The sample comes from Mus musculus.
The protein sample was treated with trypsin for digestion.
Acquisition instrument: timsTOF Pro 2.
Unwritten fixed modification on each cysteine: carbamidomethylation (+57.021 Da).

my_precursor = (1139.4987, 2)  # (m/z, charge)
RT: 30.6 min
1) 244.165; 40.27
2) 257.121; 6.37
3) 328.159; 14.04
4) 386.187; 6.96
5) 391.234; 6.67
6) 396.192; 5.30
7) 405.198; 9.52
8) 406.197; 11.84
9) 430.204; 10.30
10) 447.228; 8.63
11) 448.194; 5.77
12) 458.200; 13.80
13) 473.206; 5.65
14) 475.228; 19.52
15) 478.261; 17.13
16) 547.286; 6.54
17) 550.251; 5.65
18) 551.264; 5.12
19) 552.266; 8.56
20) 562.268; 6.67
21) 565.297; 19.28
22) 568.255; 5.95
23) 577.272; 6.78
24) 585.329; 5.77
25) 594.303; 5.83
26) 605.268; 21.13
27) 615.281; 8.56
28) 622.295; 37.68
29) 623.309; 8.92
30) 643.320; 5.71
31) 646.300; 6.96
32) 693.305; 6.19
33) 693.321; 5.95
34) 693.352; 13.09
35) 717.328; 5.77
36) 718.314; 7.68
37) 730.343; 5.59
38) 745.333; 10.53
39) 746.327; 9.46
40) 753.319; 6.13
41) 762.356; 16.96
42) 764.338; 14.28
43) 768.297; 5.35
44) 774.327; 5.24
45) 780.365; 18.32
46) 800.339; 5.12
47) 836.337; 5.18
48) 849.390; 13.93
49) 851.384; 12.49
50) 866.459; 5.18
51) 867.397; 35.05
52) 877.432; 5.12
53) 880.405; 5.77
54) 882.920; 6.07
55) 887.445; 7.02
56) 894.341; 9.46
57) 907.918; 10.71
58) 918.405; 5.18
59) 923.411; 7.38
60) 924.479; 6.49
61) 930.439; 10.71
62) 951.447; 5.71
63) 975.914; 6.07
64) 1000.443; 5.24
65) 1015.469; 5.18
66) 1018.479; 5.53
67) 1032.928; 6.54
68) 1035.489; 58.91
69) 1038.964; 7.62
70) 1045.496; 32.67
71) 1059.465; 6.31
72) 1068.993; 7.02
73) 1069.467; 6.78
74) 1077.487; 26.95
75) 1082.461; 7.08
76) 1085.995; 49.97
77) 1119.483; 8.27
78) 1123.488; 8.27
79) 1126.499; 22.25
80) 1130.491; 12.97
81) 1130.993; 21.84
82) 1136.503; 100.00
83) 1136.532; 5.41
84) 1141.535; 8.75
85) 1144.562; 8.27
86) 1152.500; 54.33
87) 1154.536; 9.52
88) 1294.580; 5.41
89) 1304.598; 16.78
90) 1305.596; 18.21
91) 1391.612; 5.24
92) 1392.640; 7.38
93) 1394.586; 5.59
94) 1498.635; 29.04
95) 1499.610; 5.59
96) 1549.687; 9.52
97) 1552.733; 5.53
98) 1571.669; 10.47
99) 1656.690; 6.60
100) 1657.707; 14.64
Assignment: AAANFFSASCVP[+15.9949]CADQSSFPK
Reliability: 0.70
Also possible: none
Explained peaks:
1152.500: y(10)
244.165: y(2)
622.295: b(6)
867.397: b(9)
1498.635: y(13)
1126.499: b(11)
1130.993: parent-17^2
605.268: b(6)-17
475.228: b(5)
565.297: y(5)
780.365: b(8)
478.261: y(4)
762.356: b(8)-18
328.159: b(4)
849.390: b(9)-18
458.200: b(5)-17
693.352: y(6)
1130.491: parent-18^2
391.234: y(3)
1656.690: y(15)
547.286: y(5)-18
1032.928: y(18)^2
257.121: internal AAN
1059.465: y(19)-18^2
975.914: y(17)^2
594.303: a(6)
1394.586: y(12)-17